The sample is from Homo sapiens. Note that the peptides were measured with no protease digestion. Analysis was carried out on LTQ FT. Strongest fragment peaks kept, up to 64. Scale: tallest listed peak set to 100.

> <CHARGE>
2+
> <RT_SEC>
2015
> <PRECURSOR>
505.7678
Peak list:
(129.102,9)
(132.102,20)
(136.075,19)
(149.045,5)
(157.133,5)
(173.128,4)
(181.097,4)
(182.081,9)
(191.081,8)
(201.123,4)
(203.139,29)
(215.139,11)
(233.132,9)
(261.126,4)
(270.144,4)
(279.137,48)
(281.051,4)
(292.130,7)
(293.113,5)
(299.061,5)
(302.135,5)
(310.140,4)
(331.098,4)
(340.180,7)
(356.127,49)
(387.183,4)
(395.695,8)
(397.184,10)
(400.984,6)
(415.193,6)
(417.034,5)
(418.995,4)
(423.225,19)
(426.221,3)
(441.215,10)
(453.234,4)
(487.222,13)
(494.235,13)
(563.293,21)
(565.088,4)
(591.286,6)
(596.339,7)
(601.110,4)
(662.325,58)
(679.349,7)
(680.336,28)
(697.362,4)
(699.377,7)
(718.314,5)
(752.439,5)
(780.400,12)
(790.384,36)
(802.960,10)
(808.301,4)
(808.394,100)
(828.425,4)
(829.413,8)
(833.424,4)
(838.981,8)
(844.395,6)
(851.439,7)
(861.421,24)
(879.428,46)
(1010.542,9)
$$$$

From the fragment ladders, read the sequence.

The precursor sits at m/z 505.7678 with charge 2+, so the neutral mass is 1009.521 Da.

In the y series, reading runs from the C-terminus and begins at water plus a proton (19.018):
y1 132.102: +113.084 = L/I
y2 203.139: +71.037 = A
y? 596.339: +393.200 = an unresolved gap
y? 752.439: +156.100 = R
Beyond the last y ion, up to the whole peptide (MH+): 258.09 = tentatively E + E

From a start of one proton (1.007), the b ions read from the N-terminal end:
b? 415.193: +414.186 = an unresolved gap
b? 680.336: +265.143 = a gap that may be H + K (this step gives no order)
b? 808.394: +128.058 = Q
b? 879.428: +71.034 = A
Step from the last b ion to MH+ less water: 113.09 = L/I

So far the sequence reads <gap 258.09>R<gap 265.143>QAL, with masses in place of the unread parts. Leu and Ile weigh the same, so both are written L.

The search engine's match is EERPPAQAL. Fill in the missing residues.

258.09 = EE (calculated 258.085)
265.143 = PPA (calculated 265.143)
Total: 1009.519 Da calculated, 1009.521 Da from the precursor.

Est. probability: 99%
Annotation:
  132.10 y1+
  203.14 y2+
  395.70 b7-H2O++
  397.18 b3-H2O+
  415.19 b3+
  494.24 b4-H2O+
  591.29 b5-H2O+
  596.34 y6+
  662.33 b6-H2O+
  680.34 b6+
  752.44 y7+
  780.40 a7+
  790.38 b7-H2O+
  808.39 b7+
  851.44 a8+
  861.42 b8-H2O+
  879.43 b8+